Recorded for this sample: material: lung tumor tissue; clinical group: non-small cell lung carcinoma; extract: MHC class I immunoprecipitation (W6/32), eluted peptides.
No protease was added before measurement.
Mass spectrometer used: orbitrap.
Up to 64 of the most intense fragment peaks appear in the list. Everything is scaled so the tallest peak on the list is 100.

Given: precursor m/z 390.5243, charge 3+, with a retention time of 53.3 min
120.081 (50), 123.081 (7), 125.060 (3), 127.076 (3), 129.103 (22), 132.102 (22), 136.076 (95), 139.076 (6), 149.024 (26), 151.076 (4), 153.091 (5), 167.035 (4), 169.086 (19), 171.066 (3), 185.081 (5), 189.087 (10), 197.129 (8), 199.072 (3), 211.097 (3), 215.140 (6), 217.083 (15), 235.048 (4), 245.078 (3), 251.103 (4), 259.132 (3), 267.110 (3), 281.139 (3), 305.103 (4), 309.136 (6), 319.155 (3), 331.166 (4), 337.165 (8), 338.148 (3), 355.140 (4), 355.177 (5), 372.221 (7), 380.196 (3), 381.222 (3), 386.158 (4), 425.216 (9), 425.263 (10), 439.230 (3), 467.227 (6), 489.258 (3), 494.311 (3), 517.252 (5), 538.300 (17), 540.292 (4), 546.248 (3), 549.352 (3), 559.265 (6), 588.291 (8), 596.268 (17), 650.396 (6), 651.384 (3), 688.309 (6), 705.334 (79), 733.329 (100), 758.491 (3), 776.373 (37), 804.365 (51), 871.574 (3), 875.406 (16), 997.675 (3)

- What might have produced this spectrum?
  SELHEHAAYL - very high, 99%

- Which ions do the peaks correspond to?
  132.102: y1; 136.076: immonium Y; 189.087: a2; 199.072: b2-H2O; 217.083: b2; 267.110: HE internal; 338.148: EHA internal; 380.196: ELH internal; 439.230: a4; 467.227: b4; 517.252: LHEH internal; 596.268: b5; 705.334: a6; 733.329: b6; 776.373: a7; 804.365: b7; 875.406: b8

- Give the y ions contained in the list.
  y1.

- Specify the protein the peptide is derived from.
  Cohesin subunit SA-1 (STAG1, Q8WVM7), residues 475 to 484 (shared; other genes: 1).